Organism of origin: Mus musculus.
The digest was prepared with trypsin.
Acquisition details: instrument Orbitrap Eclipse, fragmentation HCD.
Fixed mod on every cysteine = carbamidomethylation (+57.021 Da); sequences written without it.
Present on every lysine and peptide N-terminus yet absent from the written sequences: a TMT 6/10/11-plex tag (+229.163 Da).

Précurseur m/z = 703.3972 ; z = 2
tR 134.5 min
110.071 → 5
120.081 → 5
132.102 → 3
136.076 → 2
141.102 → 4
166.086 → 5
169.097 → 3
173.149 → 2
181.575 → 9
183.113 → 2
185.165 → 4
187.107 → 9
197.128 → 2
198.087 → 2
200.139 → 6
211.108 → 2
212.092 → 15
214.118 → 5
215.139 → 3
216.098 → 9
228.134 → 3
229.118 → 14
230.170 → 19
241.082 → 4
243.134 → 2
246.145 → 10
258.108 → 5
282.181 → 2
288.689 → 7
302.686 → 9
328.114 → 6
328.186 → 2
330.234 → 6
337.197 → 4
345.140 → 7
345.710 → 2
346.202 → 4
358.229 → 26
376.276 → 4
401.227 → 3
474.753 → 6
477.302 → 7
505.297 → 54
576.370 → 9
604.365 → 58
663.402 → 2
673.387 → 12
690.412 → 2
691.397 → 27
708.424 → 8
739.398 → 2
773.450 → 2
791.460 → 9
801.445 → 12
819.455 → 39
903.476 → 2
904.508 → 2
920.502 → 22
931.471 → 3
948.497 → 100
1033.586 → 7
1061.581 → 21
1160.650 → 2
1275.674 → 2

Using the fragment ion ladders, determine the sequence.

The precursor m/z of 703.3972 at charge 2+ translates to a neutral mass of 1404.780 Da.

b ladder as read from the N-terminus, with a proton (1.007) as the base:
b1 358.229: +357.222 = Q with the terminal +229.16
b2 505.297: +147.068 = F
b3 604.365: +99.068 = V
b4 691.397: +87.032 = S
b5 819.455: +128.058 = Q
b6 948.497: +129.042 = E
b7 1061.581: +113.084 = L/I
b8 1160.650: +99.069 = V
Interval from the last b ion to the full peptide (MH+ less H2O): 227.13 = a gap that may be A + R, or L/I + N, or Q + V (this step gives no order)

Putting the steps together: QFVSQELV<gap 227.13>. This is not a full sequence. Read L as L or I.

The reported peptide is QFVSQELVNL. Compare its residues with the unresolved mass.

- NL: calculated 227.127, observed 227.13
The peptide's calculated mass is 1404.782 Da.

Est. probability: 0.99
Peaks accounted for:
948.497,b6
604.365,b3
505.297,b2
819.455,b5
691.397,b4
358.229,b1
920.502,a6
1061.581,b7
230.170,tag ion
229.118,y2-NH3
673.387,b4-H2O
801.445,b5-H2O
246.145,y2
187.107,internal-VS
791.460,a5
216.098,internal-SQ
576.370,a3
477.302,a2
345.140,internal-SQE
1033.586,a7
330.234,a1
214.118,internal-VN
258.108,internal-QE
120.081,F immonium
931.471,b6-NH3
215.139,internal-EL-CO
169.097,internal-VS-H2O
228.134,y2-H2O
132.102,y1
663.402,a4
198.087,internal-SQ-H2O
243.134,internal-EL
1160.650,b8
328.186,y3-NH3